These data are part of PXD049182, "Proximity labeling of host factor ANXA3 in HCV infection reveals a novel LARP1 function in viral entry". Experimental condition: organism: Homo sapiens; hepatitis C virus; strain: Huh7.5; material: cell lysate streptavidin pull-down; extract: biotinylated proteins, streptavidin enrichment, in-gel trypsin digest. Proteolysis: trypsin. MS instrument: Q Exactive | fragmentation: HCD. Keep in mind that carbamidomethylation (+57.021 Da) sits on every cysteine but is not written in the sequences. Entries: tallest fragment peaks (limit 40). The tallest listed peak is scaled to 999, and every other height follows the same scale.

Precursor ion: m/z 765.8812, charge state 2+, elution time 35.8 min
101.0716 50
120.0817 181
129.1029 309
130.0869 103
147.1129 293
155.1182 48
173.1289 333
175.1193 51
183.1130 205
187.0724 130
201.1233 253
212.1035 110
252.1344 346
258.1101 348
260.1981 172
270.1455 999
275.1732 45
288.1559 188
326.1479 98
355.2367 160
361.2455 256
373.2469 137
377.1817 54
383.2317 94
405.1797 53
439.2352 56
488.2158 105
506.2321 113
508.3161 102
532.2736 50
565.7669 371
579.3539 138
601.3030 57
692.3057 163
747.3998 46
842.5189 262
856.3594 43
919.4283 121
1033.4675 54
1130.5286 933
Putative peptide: ISSIPNNLCQEQK (prob. 0.90)
Formula: C63H107N19O23S
Calculated mass: 1529.7508 Da
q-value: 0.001
From protein: Leucine-rich repeat-containing G-protein coupled receptor 4 (LGR4, Q9BXB1)
Location: 331-343
Residues the ladder does not order: I1-S2, N7-L8, Q10-E11
Fragment ions:
101.0716,imm. Q
129.1029,y1-H2O
130.0869,y1-NH3
147.1129,y1
173.1289,a2
183.1130,b2-H2O
201.1233,b2
212.1035,internal PN
258.1101,internal QE
270.1455,b3-H2O
275.1732,y2
288.1559,b3
326.1479,internal PNN
383.2317,b4-H2O
532.2736,y4
565.7669,y9++
692.3057,y5
919.4283,y7
1033.4675,y8
1130.5286,y9